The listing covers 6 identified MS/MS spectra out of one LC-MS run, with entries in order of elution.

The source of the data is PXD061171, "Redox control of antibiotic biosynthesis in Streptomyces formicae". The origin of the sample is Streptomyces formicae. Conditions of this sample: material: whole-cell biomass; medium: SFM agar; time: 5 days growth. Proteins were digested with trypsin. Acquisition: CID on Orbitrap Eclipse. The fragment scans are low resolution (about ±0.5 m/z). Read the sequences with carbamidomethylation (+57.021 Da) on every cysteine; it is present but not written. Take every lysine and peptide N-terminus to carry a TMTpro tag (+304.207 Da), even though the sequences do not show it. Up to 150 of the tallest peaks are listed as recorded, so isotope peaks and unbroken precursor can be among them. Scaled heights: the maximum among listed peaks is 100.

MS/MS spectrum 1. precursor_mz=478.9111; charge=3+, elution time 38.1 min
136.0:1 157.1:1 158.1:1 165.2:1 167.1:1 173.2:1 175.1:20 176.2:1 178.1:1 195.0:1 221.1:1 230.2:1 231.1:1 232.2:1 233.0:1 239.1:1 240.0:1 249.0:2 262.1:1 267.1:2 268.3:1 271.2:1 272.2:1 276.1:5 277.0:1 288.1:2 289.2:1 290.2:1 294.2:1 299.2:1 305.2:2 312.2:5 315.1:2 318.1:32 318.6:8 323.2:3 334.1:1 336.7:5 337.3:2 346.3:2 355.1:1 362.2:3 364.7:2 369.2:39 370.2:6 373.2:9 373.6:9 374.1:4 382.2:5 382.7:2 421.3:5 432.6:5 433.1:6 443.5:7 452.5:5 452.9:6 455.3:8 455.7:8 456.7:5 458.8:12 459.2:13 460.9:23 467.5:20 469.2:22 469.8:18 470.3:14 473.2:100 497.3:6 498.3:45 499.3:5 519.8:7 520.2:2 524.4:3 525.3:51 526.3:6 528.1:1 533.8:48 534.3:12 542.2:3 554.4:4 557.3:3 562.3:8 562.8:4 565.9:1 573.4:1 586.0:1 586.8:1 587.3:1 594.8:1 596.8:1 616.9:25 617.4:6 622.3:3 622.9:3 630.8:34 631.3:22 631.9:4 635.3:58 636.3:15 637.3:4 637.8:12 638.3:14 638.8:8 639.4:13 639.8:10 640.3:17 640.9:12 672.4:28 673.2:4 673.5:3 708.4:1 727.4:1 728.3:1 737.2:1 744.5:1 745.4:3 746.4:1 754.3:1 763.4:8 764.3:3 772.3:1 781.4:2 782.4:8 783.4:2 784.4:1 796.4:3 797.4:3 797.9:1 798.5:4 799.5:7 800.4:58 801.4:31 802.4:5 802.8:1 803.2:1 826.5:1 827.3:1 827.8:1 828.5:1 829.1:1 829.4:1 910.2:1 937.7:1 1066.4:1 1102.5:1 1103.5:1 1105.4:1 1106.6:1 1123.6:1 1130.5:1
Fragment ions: 175.1 -> y1, 312.2 -> y2, 318.1 -> y5²⁺, 362.2 -> b1, 369.2 -> y3, 370.2 -> y3 isotope, 373.2 -> y6-H2O²⁺, 382.2 -> y6²⁺, 455.7 -> y7²⁺, 469.2 -> b5²⁺, 473.2 -> p-H2O³⁺, 497.3 -> a2, 498.3 -> y4, 499.3 -> y4 isotope, 525.3 -> b2, 526.3 -> b2 isotope, 533.8 -> b6²⁺, 562.3 -> b7²⁺, 630.8 -> b8²⁺, 635.3 -> y5, 636.3 -> y5 isotope, 672.4 -> b3, 673.2 -> b3 isotope, 745.4 -> y6-H2O, 746.4 -> y6-H2O isotope, 763.4 -> y6, 764.3 -> y6 isotope, 782.4 -> b4-H2O, 783.4 -> b4-H2O isotope, 800.4 -> b4, 801.4 -> b4 isotope
Suggested sequence: GYFQHEGHR, 99%
PTMs: only the fixed ones; Formula: C58[13C]7H92N18[15N]2O17; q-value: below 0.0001; Measured neutral mass: 1433.711 Da

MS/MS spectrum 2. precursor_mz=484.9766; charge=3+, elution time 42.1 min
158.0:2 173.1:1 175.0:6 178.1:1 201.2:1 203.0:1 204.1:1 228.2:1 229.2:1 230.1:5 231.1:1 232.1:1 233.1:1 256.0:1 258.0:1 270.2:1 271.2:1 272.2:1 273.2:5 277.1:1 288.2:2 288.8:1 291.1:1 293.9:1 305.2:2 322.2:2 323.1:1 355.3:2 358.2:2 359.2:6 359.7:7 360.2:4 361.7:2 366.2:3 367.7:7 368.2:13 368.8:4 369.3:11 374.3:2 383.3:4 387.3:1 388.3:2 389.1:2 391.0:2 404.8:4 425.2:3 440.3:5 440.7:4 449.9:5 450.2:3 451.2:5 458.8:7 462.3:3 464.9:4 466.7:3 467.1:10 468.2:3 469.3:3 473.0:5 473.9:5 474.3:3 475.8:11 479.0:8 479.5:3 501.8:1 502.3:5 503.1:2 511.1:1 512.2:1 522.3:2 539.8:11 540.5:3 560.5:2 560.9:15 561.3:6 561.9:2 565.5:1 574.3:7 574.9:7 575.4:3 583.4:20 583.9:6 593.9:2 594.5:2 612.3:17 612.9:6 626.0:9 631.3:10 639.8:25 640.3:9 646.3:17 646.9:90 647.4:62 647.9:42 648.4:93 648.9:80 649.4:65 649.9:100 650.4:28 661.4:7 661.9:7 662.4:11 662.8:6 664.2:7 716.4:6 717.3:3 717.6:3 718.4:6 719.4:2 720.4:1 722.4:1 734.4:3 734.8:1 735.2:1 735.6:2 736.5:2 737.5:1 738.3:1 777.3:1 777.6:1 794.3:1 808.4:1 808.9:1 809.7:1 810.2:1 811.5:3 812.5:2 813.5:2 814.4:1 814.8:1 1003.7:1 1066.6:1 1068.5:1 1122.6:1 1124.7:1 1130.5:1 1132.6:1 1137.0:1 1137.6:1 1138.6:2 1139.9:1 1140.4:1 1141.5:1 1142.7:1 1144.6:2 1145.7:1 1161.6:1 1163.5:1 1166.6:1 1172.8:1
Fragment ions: 175.0 -> y1, 475.8 -> b4²⁺, 479.0 -> p-H2O³⁺, 539.8 -> b5²⁺, 574.3 -> y5, 583.4 -> b6²⁺, 631.3 -> b7-H2O²⁺ or b7-NH3²⁺, 639.8 -> b7²⁺, 716.4 -> y7, 717.3 -> y7 isotope
Suggested sequence: KAAAQSLR, 90%
PTMs: only the fixed ones; Formula: C51[13C]14H115N15[15N]4O17; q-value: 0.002; Measured neutral mass: 1451.908 Da

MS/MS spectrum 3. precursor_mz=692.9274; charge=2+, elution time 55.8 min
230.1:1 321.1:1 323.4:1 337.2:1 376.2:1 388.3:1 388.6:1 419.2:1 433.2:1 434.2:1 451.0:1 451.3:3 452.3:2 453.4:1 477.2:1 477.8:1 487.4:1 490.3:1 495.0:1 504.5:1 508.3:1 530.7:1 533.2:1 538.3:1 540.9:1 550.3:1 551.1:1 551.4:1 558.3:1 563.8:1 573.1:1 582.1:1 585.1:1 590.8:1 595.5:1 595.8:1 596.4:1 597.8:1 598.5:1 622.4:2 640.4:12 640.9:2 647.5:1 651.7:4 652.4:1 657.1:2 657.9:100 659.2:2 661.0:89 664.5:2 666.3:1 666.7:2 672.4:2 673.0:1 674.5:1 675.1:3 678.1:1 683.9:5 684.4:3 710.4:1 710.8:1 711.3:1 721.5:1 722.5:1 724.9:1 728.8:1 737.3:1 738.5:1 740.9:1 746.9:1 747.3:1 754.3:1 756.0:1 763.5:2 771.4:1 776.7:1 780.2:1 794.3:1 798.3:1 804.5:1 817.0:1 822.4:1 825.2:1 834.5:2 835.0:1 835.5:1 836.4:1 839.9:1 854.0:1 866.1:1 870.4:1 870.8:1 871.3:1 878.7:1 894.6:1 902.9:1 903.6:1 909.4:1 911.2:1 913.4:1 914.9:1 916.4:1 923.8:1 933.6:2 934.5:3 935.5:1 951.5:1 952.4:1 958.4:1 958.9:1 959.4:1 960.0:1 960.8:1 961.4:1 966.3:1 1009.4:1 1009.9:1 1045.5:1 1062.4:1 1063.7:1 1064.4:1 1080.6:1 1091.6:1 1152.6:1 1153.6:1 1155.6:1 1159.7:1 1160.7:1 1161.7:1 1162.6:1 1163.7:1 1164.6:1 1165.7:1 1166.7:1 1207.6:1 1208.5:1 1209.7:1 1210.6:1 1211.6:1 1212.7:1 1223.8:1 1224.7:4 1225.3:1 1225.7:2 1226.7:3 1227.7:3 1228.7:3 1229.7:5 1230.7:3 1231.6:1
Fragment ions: 451.3 -> y1, 622.4 -> b3, 664.5 -> y3, 683.9 -> p-H2O²⁺, 933.6 -> y6, 934.5 -> b6, 935.5 -> b6 isotope
Suggested sequence: M[Oxidation]VAVNVK, 90%
PTMs: oxidation on M1; Formula: C49[13C]14H111N11[15N]4O16S; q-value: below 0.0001; Measured neutral mass: 1383.840 Da

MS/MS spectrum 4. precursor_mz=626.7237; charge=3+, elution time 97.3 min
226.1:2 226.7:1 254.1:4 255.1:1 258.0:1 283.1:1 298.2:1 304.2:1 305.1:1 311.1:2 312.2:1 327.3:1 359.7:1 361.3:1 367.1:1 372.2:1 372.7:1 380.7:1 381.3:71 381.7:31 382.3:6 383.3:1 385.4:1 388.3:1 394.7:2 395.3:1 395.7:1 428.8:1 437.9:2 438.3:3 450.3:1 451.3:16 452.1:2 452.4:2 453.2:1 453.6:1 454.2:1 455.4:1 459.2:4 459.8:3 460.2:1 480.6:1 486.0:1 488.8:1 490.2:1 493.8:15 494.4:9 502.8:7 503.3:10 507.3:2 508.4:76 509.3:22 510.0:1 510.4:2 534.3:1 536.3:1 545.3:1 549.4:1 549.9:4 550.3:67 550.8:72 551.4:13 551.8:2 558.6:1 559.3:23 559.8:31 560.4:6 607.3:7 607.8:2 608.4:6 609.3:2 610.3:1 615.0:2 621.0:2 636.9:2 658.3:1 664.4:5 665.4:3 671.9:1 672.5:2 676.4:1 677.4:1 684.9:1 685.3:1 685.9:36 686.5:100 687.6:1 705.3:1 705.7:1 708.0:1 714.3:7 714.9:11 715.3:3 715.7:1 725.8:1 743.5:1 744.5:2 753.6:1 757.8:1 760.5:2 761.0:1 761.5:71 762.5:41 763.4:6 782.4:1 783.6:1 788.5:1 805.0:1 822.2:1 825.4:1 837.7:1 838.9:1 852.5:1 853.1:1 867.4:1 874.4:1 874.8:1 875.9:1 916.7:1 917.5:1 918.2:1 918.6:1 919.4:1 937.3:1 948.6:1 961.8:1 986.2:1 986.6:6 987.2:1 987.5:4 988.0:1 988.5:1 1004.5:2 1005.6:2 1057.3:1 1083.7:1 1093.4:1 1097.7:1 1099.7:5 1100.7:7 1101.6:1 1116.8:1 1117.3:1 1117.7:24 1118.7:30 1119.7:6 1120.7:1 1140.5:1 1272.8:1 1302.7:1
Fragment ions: 381.3 -> y5²⁺, 437.9 -> y6²⁺, 451.3 -> y1, 459.2 -> b6²⁺, 493.8 -> b7-H2O²⁺, 502.8 -> b7²⁺, 508.4 -> y2, 509.3 -> y2 isotope, 550.3 -> b8-H2O²⁺, 559.8 -> b8²⁺, 607.3 -> y3, 664.4 -> y4, 685.9 -> b11²⁺, 714.9 -> b12²⁺, 761.5 -> y5, 762.5 -> y5 isotope, 986.6 -> b7-H2O, 1004.5 -> b7, 1005.6 -> b7 isotope, 1099.7 -> b8-H2O, 1117.7 -> b8
Suggested sequence: VSALLESLPGVGK, 99%
PTMs: only the fixed ones; Formula: C73[13C]14H150N16[15N]4O24; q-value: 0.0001; Measured neutral mass: 1877.149 Da

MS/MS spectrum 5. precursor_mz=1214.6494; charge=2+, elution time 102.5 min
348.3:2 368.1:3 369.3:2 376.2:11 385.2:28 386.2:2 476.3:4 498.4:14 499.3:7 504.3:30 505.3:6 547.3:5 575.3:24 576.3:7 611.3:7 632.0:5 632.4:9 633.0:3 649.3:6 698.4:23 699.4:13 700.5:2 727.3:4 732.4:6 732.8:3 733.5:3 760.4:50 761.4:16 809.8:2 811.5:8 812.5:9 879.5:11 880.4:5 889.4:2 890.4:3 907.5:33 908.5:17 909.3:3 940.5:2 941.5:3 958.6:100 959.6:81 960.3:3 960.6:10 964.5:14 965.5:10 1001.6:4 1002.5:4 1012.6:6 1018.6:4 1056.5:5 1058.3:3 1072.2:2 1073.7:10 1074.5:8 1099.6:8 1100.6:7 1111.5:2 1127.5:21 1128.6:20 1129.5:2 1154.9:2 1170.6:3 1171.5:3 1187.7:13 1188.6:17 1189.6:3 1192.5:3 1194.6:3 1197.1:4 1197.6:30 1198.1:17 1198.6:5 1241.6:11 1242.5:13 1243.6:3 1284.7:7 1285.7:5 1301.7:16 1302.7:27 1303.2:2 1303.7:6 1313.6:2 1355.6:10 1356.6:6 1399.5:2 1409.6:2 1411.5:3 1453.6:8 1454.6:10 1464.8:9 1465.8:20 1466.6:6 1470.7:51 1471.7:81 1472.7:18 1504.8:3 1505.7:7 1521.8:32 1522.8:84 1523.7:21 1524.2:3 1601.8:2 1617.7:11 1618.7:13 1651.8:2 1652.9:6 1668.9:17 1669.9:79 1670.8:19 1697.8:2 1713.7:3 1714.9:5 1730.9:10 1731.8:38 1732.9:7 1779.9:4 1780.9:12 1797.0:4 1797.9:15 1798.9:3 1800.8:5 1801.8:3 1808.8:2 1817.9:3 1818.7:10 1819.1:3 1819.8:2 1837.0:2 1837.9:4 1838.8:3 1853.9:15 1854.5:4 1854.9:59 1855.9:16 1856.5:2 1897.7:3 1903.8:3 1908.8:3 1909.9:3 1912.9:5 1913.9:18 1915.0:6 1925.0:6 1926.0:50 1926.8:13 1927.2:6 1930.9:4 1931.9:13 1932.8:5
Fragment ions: 348.3 -> a1, 376.2 -> b1, 385.2 -> y3, 386.2 -> y3 isotope, 476.3 -> a2, 498.4 -> y4, 504.3 -> b2, 505.3 -> b2 isotope, 547.3 -> a3, 575.3 -> b3, 576.3 -> b3 isotope, 611.3 -> y5, 632.4 -> b4, 698.4 -> y6, 699.4 -> y6 isotope, 732.4 -> a5, 732.8 -> y12²⁺, 760.4 -> b5, 811.5 -> y7, 879.5 -> a6, 889.4 -> b6-H2O, 890.4 -> b6-NH3, 907.5 -> b6, 908.5 -> b6 isotope, 940.5 -> y8-H2O, 958.6 -> y8, 964.5 -> b7, 965.5 -> b7 isotope, 1073.7 -> y9, 1074.5 -> y9 isotope, 1099.6 -> a8, 1127.5 -> b8, 1170.6 -> y10-NH3, 1171.5 -> y10-NH3 isotope, 1187.7 -> y10, 1241.6 -> b9, 1284.7 -> y11-NH3, 1285.7 -> y11-NH3 isotope, 1301.7 -> y11, 1355.6 -> b10, 1356.6 -> b10 isotope, 1453.6 -> b11-NH3, 1464.8 -> y12, 1470.7 -> b11, 1504.8 -> y13-NH3, 1521.8 -> y13, 1617.7 -> b12, 1618.7 -> b12 isotope, 1651.8 -> y14-NH3, 1668.9 -> y14, 1730.9 -> b13, 1779.9 -> y15-NH3, 1797.0 -> y15, 1800.8 -> b14-NH3, 1801.8 -> b14-NH3 isotope, 1817.9 -> b14, 1837.0 -> y16-NH3, 1853.9 -> y16, 1912.9 -> b15-H2O, 1913.9 -> b15-NH3, 1915.0 -> b15-NH3 isotope, 1925.0 -> y17, 1930.9 -> b15
Suggested sequence: AQAGQFGYNNDFLSLLPLR, 99%
PTMs: only the fixed ones; Formula: C105[13C]7H171N27[15N]2O31; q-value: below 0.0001; Measured neutral mass: 2427.284 Da

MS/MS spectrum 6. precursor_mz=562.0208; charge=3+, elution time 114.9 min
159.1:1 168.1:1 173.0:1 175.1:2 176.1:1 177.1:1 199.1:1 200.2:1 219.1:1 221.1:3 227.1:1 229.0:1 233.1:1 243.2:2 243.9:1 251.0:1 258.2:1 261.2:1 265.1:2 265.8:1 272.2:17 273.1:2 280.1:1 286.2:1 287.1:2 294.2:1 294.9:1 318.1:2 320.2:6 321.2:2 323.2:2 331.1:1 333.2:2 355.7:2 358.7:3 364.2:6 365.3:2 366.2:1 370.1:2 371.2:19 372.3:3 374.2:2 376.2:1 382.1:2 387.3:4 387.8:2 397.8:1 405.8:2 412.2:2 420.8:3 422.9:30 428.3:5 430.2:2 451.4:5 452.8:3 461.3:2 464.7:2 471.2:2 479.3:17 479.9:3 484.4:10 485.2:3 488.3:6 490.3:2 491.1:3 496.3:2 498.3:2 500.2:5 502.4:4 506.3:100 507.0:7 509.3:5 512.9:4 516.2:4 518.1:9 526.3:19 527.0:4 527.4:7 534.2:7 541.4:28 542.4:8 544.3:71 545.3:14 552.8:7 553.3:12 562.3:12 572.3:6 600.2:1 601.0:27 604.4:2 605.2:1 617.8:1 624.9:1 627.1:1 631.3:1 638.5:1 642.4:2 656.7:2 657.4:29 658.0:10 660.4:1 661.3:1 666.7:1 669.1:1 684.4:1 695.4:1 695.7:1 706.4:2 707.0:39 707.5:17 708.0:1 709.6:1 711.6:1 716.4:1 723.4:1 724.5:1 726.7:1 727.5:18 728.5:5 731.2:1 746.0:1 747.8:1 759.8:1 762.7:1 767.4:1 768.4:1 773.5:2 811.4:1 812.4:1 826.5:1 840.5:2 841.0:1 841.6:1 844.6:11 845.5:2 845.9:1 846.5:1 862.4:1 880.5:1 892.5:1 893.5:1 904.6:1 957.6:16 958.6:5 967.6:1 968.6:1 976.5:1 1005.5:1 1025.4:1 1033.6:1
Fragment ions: 272.2 -> y2, 364.2 -> y6²⁺, 371.2 -> y3, 372.3 -> y3 isotope, 420.8 -> y7²⁺, 422.9 -> b5²⁺, 479.3 -> b6²⁺, 484.4 -> y4, 485.2 -> y4 isotope, 512.9 -> y9²⁺, 541.4 -> y5, 542.4 -> y5 isotope, 572.3 -> b7²⁺, 601.0 -> b8²⁺, 657.4 -> b9²⁺, 707.0 -> b10²⁺, 727.5 -> y6, 728.5 -> y6 isotope, 844.6 -> b5, 845.5 -> b5 isotope, 957.6 -> b6, 958.6 -> b6 isotope
Suggested sequence: LLELALWGLVPR, 90%
PTMs: only the fixed ones; Formula: C75[13C]7H135N17[15N]2O18; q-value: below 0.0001; Measured neutral mass: 1683.041 Da